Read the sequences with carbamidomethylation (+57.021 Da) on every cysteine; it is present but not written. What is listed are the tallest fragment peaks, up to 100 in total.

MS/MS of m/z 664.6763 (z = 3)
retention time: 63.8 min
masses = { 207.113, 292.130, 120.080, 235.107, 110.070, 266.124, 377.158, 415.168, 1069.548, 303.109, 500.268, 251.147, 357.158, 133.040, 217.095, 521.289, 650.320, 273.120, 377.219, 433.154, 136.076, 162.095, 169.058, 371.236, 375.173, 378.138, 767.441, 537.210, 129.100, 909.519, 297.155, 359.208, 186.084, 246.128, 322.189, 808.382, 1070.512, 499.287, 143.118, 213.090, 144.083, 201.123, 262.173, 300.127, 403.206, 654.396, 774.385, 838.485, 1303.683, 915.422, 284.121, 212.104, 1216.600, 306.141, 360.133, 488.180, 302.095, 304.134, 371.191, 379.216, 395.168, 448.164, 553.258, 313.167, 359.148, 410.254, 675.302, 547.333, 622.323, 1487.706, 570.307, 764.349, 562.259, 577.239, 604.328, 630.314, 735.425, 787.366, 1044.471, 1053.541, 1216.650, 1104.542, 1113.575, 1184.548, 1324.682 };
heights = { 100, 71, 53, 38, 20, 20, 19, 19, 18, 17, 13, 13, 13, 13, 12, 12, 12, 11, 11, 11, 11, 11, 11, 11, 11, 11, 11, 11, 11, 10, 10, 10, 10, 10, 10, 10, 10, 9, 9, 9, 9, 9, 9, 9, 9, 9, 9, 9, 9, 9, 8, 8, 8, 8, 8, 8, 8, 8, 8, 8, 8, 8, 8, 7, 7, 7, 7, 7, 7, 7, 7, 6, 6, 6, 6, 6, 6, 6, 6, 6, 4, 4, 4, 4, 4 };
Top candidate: SFGLVGQSFCAALHQELK (0.90)
Elemental formula: C89H138N24O26S
Share of listed intensity explained: 42%
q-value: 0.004
Species: Mus musculus
Measured neutral mass: 1991.007 Da
Residues whose order the peaks leave open: S1-F2, L4-S8, L13-K18
Fragment annotation: 767.441 y6, 838.485 y7, 909.519 y8, 1069.548 y9, 1216.600 y10, 235.107 b2, 292.130 b3, 499.287 y4-H2O, 500.268 y4-NH3, 217.095 b2-H2O, 207.113 a2, 273.120 internal GQS, 322.189 internal ALH, 371.191 internal QEL, 377.158 internal HQE-H2O, 395.168 internal HQE, 110.070 immonium H, 120.080 immonium F

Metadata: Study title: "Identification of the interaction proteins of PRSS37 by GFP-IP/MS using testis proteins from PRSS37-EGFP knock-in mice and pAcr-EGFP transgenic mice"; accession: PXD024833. The sample was prepared from Mus musculus. Testis lysates immunoprecipitated with anti-GFP mAb magnetic beads; SDS elution, TCA precipitation, reduction/alkylation, trypsin digestion; nanoLC C18 90 min gradient on TripleTOF 5600, IDA mode. Recorded for this sample: material: testis; genotype: PRSS37-EGFP knock-in heterozygous; extract: anti-GFP immunoprecipitation. Proteins were digested with trypsin. MS instrument: TripleTOF 5600.